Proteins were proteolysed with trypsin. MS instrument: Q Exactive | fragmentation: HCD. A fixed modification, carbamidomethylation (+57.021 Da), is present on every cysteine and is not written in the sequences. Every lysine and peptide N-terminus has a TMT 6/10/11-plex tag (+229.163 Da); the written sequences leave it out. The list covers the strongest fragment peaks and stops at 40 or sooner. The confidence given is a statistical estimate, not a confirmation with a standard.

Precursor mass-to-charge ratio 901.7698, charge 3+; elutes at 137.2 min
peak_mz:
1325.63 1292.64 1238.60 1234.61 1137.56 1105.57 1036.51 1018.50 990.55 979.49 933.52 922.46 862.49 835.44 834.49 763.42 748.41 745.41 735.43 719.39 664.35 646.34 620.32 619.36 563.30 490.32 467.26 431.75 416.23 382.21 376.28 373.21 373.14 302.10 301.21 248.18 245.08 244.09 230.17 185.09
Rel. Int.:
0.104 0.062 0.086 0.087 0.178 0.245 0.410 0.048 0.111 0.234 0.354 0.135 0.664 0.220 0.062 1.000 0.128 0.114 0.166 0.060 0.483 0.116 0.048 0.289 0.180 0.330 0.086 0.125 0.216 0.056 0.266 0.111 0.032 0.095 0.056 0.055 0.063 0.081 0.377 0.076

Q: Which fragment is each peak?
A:
m/z 376.28: y1
m/z 490.32: y2
m/z 619.36: y3
m/z 748.41: y4
m/z 835.44: y5
m/z 922.46: y6
m/z 979.49: y7
m/z 1036.51: y8
m/z 1137.56: y9
m/z 1238.60: y10
m/z 1325.63: y11
m/z 301.21: b1
m/z 416.23: b2
m/z 563.30: b3
m/z 664.35: b4
m/z 763.42: b5
m/z 862.49: b6
m/z 933.52: b7
m/z 990.55: b8
m/z 1105.57: b9
m/z 1234.61: b10
m/z 1018.50: y8-H2O
m/z 646.34: b4-H2O
m/z 745.41: b5-H2O
m/z 735.43: a5
m/z 834.49: a6
m/z 244.09: internal-EN
m/z 245.08: internal-DE
m/z 302.10: internal-GDE
m/z 373.14: internal-EEN
m/z 230.17: whole tag

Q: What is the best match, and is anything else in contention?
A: ADFTVVAGDEGSSTTGGSSEENK (high, 99%)

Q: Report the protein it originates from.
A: DNA ligase 3 (LIG3, P49916), residues 836 to 858.